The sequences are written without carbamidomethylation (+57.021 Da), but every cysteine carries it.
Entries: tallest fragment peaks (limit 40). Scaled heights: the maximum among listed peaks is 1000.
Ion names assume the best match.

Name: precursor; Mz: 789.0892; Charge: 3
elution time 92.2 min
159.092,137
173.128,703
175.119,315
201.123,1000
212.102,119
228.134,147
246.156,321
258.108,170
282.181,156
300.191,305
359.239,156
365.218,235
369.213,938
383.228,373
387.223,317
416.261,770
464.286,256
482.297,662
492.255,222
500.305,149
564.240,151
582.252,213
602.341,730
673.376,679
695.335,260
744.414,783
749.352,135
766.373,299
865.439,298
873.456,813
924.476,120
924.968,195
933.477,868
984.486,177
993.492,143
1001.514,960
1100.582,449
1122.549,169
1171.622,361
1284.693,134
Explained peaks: {"159.09": "Imm-W", "173.13": "a2", "175.12": "y1", "201.12": "b2", "212.10": "int. PN", "228.13": "int. VQ", "246.16": "y2", "258.11": "int. QE", "282.18": "b3-H2O", "300.19": "b3", "359.24": "y3", "369.21": "b4-H2O", "387.22": "b4", "416.26": "y4", "482.30": "b5-H2O", "492.26": "y9-H2O 2+", "500.31": "b5", "582.25": "int. PNGPSE", "602.34": "y5", "673.38": "y6", "744.41": "y7", "873.46": "y8", "924.48": "y18-H2O 2+", "924.97": "y18-NH3 2+", "933.48": "y18 2+", "984.49": "y9-NH3", "1001.51": "y9", "1100.58": "y10", "1171.62": "y11", "1284.69": "y12"}
Candidate sequences:
  TVVSIPNGPSELAVQEAAWGLAR (0.99)
Modified residues: none; Molecular formula: C105H169N29O33; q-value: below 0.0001; Observed mass: 2364.246 Da; Stretches of unproven order: T1-V2, P6-E11

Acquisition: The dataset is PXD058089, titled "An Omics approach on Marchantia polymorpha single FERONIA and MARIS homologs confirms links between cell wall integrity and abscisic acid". The sample is from Marchantia polymorpha. Recorded for this sample: run type: fraction series; material: thallus with rhizoids; pooled conditions: Tak-1, Tak-2, Mpfer-1, Mpmri-1; extract: strong cation exchange fractionation; fraction: SCX fraction 8. The peptides come from proteins digested with trypsin. MS2 spectra: HCD, acquired on Q Exactive Plus.